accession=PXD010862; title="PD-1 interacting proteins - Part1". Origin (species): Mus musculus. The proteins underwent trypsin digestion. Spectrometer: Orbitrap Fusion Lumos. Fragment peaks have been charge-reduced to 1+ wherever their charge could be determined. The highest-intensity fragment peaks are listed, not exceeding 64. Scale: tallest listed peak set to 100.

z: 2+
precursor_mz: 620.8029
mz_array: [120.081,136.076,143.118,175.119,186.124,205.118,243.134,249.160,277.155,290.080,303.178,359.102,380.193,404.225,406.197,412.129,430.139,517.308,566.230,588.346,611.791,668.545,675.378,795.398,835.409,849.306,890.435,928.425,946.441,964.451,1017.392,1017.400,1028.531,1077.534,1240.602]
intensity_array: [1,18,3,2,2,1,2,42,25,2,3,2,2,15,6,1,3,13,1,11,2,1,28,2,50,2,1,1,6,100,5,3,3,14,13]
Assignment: LYEAM[Oxidation]K[Formyl]GAGTR (very low, 30%) / LYEAM[Oxidation]KGAGT[Formyl]R (very low, 5%)
The site of the modification is ambiguous.
Peak labels for the first candidate:
m/z 136.076: immonium Y
m/z 175.119: y1
m/z 249.160: a2
m/z 277.155: b2
m/z 404.225: y4
m/z 406.197: b3
m/z 835.409: y8
m/z 946.441: y9-18
m/z 964.451: y9
m/z 1240.602: prec